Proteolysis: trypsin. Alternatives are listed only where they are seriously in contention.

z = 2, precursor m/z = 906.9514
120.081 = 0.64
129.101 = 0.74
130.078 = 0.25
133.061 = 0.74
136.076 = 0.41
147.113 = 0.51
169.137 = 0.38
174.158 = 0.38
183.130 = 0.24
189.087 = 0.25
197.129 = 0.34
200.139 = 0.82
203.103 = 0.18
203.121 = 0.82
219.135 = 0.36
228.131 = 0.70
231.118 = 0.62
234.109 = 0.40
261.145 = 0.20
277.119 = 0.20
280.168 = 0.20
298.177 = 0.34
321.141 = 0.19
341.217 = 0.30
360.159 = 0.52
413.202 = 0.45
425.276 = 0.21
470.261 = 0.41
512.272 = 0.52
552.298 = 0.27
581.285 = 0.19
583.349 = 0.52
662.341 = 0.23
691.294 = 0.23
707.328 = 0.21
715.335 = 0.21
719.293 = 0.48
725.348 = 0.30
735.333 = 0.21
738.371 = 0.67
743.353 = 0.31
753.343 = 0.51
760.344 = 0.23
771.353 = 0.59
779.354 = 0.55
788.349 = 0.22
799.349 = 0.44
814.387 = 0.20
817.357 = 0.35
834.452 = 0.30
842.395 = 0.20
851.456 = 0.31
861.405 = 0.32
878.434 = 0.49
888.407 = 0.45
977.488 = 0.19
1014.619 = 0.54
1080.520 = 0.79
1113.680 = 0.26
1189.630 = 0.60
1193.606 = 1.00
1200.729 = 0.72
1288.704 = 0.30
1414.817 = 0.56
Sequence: MVEFLLDNLGEYEIK
Confidence: 0.90
Molecular formula: C83H129N17O26S
Monoisotopic mass: 1811.9015 Da
Intensity explained: 29%
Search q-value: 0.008
Observed mass: 1811.888 Da
Residues the ladder does not order: M1-V2, F4-L5, D7-N8, G10-E11, Y12-I14
Peaks accounted for:
m/z 120.081: imm F
m/z 129.101: y1-H2O
m/z 136.076: imm Y
m/z 147.113: y1
m/z 203.121: a2
m/z 231.118: b2
m/z 360.159: b3
m/z 552.298: y4
m/z 738.371: y6
m/z 851.456: y7
m/z 1080.520: y9
m/z 1193.606: y10
m/z 1288.704: y11-H2O